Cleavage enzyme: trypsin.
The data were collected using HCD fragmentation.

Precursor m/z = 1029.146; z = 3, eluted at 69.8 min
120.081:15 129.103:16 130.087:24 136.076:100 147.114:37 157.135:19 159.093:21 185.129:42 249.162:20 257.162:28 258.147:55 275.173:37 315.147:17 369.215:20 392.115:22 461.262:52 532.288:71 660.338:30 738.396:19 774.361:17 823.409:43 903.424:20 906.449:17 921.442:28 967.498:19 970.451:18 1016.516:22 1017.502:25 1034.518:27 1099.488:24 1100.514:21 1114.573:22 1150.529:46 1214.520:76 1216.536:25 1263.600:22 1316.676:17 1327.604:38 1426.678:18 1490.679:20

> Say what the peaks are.
120.081 (Imm-F), 129.103 (y1-H2O), 130.087 (y1-NH3), 136.076 (Imm-Y), 147.114 (y1), 157.135 (a2), 159.093 (Imm-W), 185.129 (b2), 257.162 (y2-H2O), 258.147 (y2-NH3), 275.173 (y2), 315.147 (WQ internal), 369.215 (b4-H2O), 392.115 (DEM[Oxidation] internal), 532.288 (y4), 660.338 (y5), 774.361 (b8), 823.409 (y6), 903.424 (b9-H2O), 906.449 (y7-CH4SO), 921.442 (b9), 970.451 (y7), 1016.516 (b10-H2O), 1017.502 (b10-NH3), 1034.518 (b10), 1099.488 (y8), 1214.520 (y9), 1263.600 (y10-CH4SO), 1327.604 (y10), 1426.678 (y11-CH4SO), 1490.679 (y11)

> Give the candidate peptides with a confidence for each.
LATTGTDNFLSTSNATYIDEM[Oxidation]YQAWQK (prob. 0.99)

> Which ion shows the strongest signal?
For m/z 136.076, the assignment is Imm-Y: the immonium ion of tyrosine.